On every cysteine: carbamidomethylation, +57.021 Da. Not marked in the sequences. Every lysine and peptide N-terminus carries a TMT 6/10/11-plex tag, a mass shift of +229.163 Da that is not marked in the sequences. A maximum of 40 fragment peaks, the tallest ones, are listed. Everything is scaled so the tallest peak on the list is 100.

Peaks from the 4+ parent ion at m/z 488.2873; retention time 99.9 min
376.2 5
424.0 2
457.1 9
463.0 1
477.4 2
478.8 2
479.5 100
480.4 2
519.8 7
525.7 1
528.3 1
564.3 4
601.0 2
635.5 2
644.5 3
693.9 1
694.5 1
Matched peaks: y1 = 376.2, b6-H2O^2 = 457.1, y2 = 477.4, y3 = 564.3, b10-H2O^2 = 635.5, b10^2 = 644.5
Best candidate: SREDLTAVVSVSTK (very likely, 90%)
PTMs: only the fixed ones; Molecular formula: C78[13C]8H150N20[15N]2O28; Monoisotopic mass: 1949.1199 Da; Precursor mass error: +0.1 ppm; Intensity explained: 17%; Species: Homo sapiens; Residues the ladder does not order: S1-S10

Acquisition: The sample material stems from Homo sapiens. The sample was digested using trypsin. How were the spectra acquired? On Orbitrap Fusion, using CID. Low-resolution MS/MS; allow 0.5 m/z on fragment masses.